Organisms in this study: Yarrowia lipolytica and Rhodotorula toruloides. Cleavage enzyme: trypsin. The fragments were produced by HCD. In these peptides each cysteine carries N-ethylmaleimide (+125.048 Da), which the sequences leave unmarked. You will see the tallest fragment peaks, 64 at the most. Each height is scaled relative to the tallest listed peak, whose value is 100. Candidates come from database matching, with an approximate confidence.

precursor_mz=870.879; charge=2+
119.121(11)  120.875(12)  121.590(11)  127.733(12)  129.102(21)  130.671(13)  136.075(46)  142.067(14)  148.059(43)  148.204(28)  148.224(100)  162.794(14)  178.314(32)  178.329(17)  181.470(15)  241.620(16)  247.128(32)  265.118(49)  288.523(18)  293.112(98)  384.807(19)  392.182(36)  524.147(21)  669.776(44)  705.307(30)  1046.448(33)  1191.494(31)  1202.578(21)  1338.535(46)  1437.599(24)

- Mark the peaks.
  148.059 y1 +E, 247.128 y2 +V, 293.112 b2 +YE, 392.182 b3 +V, 705.307 b6 +ANQ, 1191.494 b10, 1338.535 b11 +M[Oxidation], 669.776 b11^2+, 1437.599 b12 +V, 265.118 a2, 136.075 Imm-Y

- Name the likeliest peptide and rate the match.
  YEVANQDHSFM[Oxidation]VGVE [high]

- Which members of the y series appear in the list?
  y1 and y2.